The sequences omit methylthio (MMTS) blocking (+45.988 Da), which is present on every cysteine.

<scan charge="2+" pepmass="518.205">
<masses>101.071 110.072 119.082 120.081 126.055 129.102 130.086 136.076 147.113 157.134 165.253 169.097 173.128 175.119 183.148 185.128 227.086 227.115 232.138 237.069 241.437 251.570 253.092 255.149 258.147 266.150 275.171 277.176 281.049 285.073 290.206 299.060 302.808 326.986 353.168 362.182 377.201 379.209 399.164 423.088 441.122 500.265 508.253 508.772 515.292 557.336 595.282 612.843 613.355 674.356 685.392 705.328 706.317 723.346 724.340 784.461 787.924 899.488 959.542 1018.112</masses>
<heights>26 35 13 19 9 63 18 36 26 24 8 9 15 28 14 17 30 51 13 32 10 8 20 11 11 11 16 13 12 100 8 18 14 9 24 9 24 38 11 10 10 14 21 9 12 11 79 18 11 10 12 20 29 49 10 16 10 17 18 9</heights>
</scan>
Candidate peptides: {"CYQSEFGR": "99%"}
Chemical formula: C43H62N12O14S2
Theoretical neutral mass: 1034.3950 Da
Intensity explained: 40%
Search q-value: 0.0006
Protein: Annexin A7 (ANXA7, P20073)
Location: 298-305
Fragment ions: {"101.071": "imm Q", "120.081": "imm F", "136.076": "imm Y", "175.119": "y1+", "232.138": "y2+", "285.073": "a2+", "353.168": "y6-H2O++", "362.182": "y3-NH3+", "379.209": "y3+", "441.122": "b3+", "508.253": "y4+", "595.282": "y5+", "705.328": "y6-H2O+", "706.317": "y6-NH3+", "723.346": "y6+"}

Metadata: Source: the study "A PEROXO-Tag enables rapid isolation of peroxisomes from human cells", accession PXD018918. Taxon: Homo sapiens. Experimental condition: strain: HEK293T; material: whole-cell lysate; extract: none (whole-cell digest); pool: Control-PEROXO and HA-PEROXO cells combined, high pH fractionated. Proteolytic enzyme: trypsin. Measured on Q Exactive HF-X.